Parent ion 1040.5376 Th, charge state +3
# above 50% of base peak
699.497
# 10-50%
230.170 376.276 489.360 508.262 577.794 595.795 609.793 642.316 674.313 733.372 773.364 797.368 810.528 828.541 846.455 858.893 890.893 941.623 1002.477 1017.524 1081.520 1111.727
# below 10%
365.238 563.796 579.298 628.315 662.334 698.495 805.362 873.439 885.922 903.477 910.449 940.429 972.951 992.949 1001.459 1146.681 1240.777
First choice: [TMT6plex]-YDAM[Oxidation]ALGNHEFDNGVEGLIEPLLK[TMT6plex] (prob. 99%)
Modified residues: a TMT 6/10/11-plex tag on the N-terminus, oxidation on M4 and a TMT 6/10/11-plex tag on K24 | Formula: C134[13C]8H221N31[15N]2O43S | Theoretical neutral mass: 3118.6051 Da | Precursor error: -4.5 ppm | Matched intensity: 74% | Backbone bonds with an ion: 16 of 23 | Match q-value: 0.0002 | Order not fixed by the main ion series: Y1-D2, M4-A5, G7-N8, F11-D12, N13-G14, G17-L18, P21-L22
Fragment assignments: tag ion at 230.170; a1 at 365.238; y1 at 376.276; y2 at 489.360; b2 at 508.262; b3 at 579.298; b9++ at 609.793; b4-CH4SO at 662.334; b10++ at 674.313; y4 at 699.497; b5-CH4SO at 733.372; b5 at 797.368; b12++ at 805.362; y5-H2O at 810.528; y5 at 828.541; b6-CH4SO at 846.455; b14++ at 890.893; b7-CH4SO at 903.477; b6 at 910.449; b15++ at 940.429; y6 at 941.623; b8-CH4SO at 1017.524; b8 at 1081.520; y8 at 1111.727; y9 at 1240.777

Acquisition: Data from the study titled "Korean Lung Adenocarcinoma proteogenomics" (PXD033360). The sample analysed here came from Homo sapiens. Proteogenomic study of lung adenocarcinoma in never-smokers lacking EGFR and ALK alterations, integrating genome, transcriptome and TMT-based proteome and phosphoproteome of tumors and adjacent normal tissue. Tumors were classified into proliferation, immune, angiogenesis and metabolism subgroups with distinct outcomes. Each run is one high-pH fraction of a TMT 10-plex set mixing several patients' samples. Sample conditions: material: lung tissue; clinical group: never-smoker lung adenocarcinoma without EGFR or ALK alteration; extract: tryptic peptides, high-pH reversed-phase fraction, global proteome; fraction: 10. enzyme=trypsin. Spectra from Q Exactive, fragmentation method HCD.